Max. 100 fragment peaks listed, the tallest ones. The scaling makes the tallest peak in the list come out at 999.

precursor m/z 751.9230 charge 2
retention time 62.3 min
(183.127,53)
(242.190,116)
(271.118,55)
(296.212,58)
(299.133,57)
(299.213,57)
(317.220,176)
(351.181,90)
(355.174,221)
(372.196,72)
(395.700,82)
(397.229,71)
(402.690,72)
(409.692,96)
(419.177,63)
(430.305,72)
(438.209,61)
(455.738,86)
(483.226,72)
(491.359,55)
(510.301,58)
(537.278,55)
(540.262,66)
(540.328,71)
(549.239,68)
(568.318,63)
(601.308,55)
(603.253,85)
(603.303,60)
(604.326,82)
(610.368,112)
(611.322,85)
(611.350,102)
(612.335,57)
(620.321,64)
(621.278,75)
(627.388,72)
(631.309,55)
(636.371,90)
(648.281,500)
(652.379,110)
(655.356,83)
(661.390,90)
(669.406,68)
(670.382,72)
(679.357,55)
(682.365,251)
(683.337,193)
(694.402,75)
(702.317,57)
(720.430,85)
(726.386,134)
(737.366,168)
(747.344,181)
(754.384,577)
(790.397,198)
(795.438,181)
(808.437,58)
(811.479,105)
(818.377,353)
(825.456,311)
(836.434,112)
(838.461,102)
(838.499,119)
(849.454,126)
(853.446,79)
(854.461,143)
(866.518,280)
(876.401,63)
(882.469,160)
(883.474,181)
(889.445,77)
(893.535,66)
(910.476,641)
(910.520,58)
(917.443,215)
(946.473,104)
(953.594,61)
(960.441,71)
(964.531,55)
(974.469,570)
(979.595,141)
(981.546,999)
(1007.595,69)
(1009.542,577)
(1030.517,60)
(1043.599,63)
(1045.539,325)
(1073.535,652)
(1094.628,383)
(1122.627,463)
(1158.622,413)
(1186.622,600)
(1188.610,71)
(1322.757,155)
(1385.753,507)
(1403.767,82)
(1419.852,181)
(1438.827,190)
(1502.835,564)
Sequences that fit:
1) DM(ox)RQTVAVGVIKAV (prob. 0.99)
PTMs: oxidation on M2 | Formula: C64H115N19O20S | Calculated mass: 1501.8286 Da | Precursor mass error: +1.9 ppm | Explained intensity: 49% | Order not fixed by the main ion series: M2-R3, Q4-T5, K12-A13
Identified fragments:
y3+: 317.220
y4+: 430.305
y13++: 694.402
b3+: 419.177
b5+: 648.281
b6+: 747.344
b7+: 818.377
b7++: 409.692
b8+: 917.443
b9+: 974.469
b10+: 1073.535
b10++: 537.278
b11+: 1186.622
b13+: 1385.753
b3-CH4SO+: 355.174
b4-CH4SO+: 483.226
b7-CH4SO+: 754.384
b8-CH4SO+: 853.446
b9-CH4SO+: 910.476
b10-CH4SO+: 1009.542
b11-CH4SO+: 1122.627
a9+: 946.473
a10+: 1045.539
a11+: 1158.622
p+: 1502.835

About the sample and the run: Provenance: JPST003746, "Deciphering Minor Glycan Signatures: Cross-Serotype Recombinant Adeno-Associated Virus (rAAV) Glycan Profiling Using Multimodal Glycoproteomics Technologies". enzyme=Asp-N. The instrument was timsTOF fleX MALDI-2.